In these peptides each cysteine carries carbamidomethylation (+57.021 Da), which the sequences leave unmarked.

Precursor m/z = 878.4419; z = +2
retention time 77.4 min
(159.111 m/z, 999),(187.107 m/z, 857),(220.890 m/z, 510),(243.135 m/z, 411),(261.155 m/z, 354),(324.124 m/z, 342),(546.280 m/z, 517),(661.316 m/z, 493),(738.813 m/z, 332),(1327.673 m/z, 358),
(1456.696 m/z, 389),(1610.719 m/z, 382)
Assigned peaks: 159.11 a2 | 187.11 b2 | 243.14 int. IE | 261.16 y2 | 546.28 y5 | 661.32 y6 | 1327.67 y12 | 1456.70 y13
Plausible peptides: {"SVIESIESHLDGDLNK": "strong"}
Modifications: none; Cleavages seen: 6 of 15; Organism: Streptococcus pneumoniae; Neutral mass: 1754.869 Da

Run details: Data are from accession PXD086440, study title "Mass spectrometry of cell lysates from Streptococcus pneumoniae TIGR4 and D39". Species in the dataset: Streptococcus pneumoniae TIGR4 and Streptococcus pneumoniae D39. Filtered lysates separated on Superdex 75 SEC; fractions 4-5 concentrated (10 kDa cutoff), run on 12% SDS-PAGE, Coomassie-stained bands excised and trypsin-digested; LC-MS/MS on Q Exactive HF. Conditions of this sample: strain: D39; genotype: wild type; material: cell lysate; extract: size-exclusion fractions 4-5, >10 kDa, SDS-PAGE band. The sample was digested using trypsin. MS/MS acquired on Q Exactive HF.